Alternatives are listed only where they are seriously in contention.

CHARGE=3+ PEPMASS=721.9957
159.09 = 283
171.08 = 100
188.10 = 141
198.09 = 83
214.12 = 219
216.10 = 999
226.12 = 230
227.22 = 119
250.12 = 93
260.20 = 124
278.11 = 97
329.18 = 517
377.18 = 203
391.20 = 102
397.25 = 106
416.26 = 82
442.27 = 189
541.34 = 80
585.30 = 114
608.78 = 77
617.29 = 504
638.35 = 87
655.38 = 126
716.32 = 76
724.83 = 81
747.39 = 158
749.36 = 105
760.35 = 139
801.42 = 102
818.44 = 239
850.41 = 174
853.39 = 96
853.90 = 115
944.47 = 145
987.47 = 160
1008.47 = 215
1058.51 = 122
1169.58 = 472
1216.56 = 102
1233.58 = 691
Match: NTGWWAFNEAHTSMDQIR - 0.99
Mods: none
Formula: C95H134N28O29S
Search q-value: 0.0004
Protein: Zgc:162509 (LOC100149015, F1QNU2)
Cleavage: one end was not made by the enzyme
Residues whose order the peaks leave open: N1-T2, G3-W4, F7-E9, S13-D15, Q16-R18
Assigned peaks: 159.09 (immonium W), 188.10 (a2), 198.09 (b2-H2O), 216.10 (b2), 416.26 (y3), 716.32 (b6), 724.83 (y12++), 749.36 (y6), 760.35 (y13++), 850.41 (y7), 853.39 (y14++), 853.90 (y14++ iso1), 987.47 (y8), 1058.51 (y9)

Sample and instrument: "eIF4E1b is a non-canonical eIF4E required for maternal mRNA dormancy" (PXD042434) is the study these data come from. The sample derives from Danio rerio. The digestion used trypsin. The spectra were recorded with HCD fragmentation.